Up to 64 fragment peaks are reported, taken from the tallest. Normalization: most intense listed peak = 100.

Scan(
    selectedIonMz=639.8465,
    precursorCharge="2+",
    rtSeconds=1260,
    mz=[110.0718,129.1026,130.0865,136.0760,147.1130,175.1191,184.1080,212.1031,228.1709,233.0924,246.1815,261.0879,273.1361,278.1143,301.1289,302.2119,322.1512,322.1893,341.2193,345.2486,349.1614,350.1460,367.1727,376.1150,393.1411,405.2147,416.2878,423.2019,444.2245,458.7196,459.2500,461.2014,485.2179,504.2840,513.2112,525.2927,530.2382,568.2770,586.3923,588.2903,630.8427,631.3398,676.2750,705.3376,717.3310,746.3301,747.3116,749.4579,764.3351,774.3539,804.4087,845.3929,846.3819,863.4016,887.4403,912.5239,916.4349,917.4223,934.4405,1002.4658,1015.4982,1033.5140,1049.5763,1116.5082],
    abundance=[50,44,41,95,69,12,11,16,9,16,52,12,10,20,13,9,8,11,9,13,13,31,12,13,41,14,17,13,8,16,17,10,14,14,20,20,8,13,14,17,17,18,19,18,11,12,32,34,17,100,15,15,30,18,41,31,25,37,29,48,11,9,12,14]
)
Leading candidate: QTHYYAVAVVK
How sure: almost certain
Modified residues: none
Monoisotopic mass: 1277.6768 Da
Precursor mass error: +1.3 ppm
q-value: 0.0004
Neutral mass: 1277.678 Da
Peak identities: 110.0718 -> immonium H, 129.1026 -> y1-H2O, 130.0865 -> y1-NH3, 136.0760 -> immonium Y, 147.1130 -> y1, 212.1031 -> b2-H2O, 228.1709 -> y2-H2O, 246.1815 -> y2, 273.1361 -> internal HY-CO, 301.1289 -> internal HY, 341.2193 -> internal AVAV, 345.2486 -> y3, 349.1614 -> b3-H2O, 350.1460 -> b3-NH3, 367.1727 -> b3, 405.2147 -> internal YAVA, 416.2878 -> y4, 423.2019 -> b7-H2O 2+, 458.7196 -> b8-H2O 2+, 513.2112 -> b4-NH3, 525.2927 -> y9 2+, 530.2382 -> b4, 586.3923 -> y6, 630.8427 -> precursor-H2O 2+, 631.3398 -> precursor-NH3 2+, 676.2750 -> b5-NH3, 746.3301 -> b6-H2O, 747.3116 -> b6-NH3, 749.4579 -> y7, 764.3351 -> b6, 845.3929 -> b7-H2O, 846.3819 -> b7-NH3, 863.4016 -> b7, 912.5239 -> y8, 916.4349 -> b8-H2O, 917.4223 -> b8-NH3, 934.4405 -> b8, 1015.4982 -> b9-H2O, 1033.5140 -> b9, 1049.5763 -> y9
Probably co-isolated: YNDLGEEHFR, 2+, precursor 640.29. Ions: 175.1191 -> y1, 278.1143 -> b2, 322.1893 -> y2, 393.1411 -> b3, 459.2500 -> y3, 588.2903 -> y4, 717.3310 -> y5, 774.3539 -> y6, 887.4403 -> y7, 1002.4658 -> y8, 1116.5082 -> y9

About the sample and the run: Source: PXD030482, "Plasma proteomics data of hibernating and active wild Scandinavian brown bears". Species: Ursus arctos arctos. Experimental condition: material: blood plasma (EDTA); extract: 50K MWCO filter permeate. The digesting enzyme was trypsin. Peptides were fragmented with HCD and the spectra were recorded on Q Exactive HF.